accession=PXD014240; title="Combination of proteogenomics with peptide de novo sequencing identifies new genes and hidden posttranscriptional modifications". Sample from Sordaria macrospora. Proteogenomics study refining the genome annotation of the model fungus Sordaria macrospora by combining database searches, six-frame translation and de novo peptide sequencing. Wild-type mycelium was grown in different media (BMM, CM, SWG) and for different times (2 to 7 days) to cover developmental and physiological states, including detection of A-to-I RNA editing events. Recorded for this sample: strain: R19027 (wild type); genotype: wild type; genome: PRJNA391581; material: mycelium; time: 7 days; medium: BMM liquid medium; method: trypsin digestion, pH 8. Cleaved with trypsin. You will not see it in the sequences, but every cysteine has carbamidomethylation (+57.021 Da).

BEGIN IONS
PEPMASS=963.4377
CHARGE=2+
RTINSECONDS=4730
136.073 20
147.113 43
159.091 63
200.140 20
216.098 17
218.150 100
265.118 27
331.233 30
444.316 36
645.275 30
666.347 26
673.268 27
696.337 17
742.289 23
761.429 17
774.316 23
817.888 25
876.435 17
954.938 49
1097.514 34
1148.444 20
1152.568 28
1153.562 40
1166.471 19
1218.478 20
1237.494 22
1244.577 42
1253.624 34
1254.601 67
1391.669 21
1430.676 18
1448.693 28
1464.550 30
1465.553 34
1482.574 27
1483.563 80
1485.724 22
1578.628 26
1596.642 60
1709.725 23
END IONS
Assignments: immonium Y (136.073) | y1 (147.113) | immonium W (159.091) | y2-18 (200.140) | y2 (218.150) | a2 (265.118) | y3 (331.233) | y4 (444.316) | a5 (645.275) | b5 (673.268) | y7 (761.429) | b6 (774.316) | y8 (876.435) | precursor-17^2+ (954.938) | y10 (1152.568) | b10-18 (1218.478) | y11 (1253.624) | y13-17 (1430.676) | b12-18 (1464.550) | b12-18 13C (1465.553) | b12 (1482.574)
Putative IDs:
1) EYWGHTFEDAMDLIAK, firm
Formula: C88H124N20O27S
Calculated mass: 1924.8665 Da
Mass error: -3.0 ppm
Explained intensity: 53%
Cleavages seen: 8 of 15
Protein: Citrate synthase (SMACR_02401, A0A8S8ZFM5)
Species: Sordaria macrospora
Stretches of unproven order: E1-H5, F7-E8, A10-D12